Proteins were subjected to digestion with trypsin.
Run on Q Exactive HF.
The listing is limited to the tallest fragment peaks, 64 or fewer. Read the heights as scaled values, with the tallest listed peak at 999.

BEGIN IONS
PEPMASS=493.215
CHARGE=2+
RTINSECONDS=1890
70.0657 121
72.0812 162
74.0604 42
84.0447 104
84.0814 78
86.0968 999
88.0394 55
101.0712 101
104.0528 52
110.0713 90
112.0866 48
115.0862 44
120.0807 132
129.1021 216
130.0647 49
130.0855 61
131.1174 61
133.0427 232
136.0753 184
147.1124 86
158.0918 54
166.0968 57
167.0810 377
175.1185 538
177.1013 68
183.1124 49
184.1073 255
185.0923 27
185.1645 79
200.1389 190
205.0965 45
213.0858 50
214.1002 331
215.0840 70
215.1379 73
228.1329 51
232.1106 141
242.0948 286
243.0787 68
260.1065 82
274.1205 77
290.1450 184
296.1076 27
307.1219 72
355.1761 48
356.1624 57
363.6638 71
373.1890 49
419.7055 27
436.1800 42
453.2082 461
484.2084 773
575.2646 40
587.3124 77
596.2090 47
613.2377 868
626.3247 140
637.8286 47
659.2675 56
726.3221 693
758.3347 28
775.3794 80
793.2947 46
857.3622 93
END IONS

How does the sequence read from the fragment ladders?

Precursor m/z = 493.215, charge = 2+, neutral mass = 984.415 Da.

y series from the C-terminal end, starting value H2O + H+ (19.018):
y1 175.1185: +156.1007 = R
y2 290.1450: +115.0265 = D
y3 453.2082: +163.0632 = Y
y4 613.2377: +160.0295 = C(+57.02)
y5 726.3221: +113.0844 = L/I
y6 857.3622: +131.0401 = M
MH+ exceeds the last y ion by 128.06, corresponding to Q

For the b series, read from the N-terminus and start from a proton (1.007):
b2 260.1065: +259.0992 = a gap that fits C(+57.02) + V, or M + Q (order open)
b3 373.1890: +113.0825 = L/I

The matching peptide is QMLC(cam)YDR; 984.416 Da is its calculated mass. The steps do not tell L from I, so the letters chosen there are not shown by the ladders.

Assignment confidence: 99%
Fragment annotation: 84.04 is imm Q-NH3, 86.10 is imm L/I, 88.04 is imm D, 101.07 is a1+, 104.05 is imm M, 112.09 is imm R-NH3, 133.04 is imm C(cam), 136.08 is imm Y, 158.09 is y1-NH3+, 175.12 is y1+, 232.11 is a2+, 242.09 is b2-H2O+, 243.08 is b2-NH3+, 260.11 is b2+, 274.12 is LC(cam) internal, 290.15 is y2+, 307.12 is y4++, 355.18 is b3-H2O+, 356.16 is b3-NH3+, 363.66 is y5++, 373.19 is b3+, 436.18 is y3-NH3+, 453.21 is y3+, 484.21 is p-H2O++, 596.21 is y4-NH3+, 613.24 is y4+, 726.32 is y5+, 793.29 is b6-H2O+, 857.36 is y6+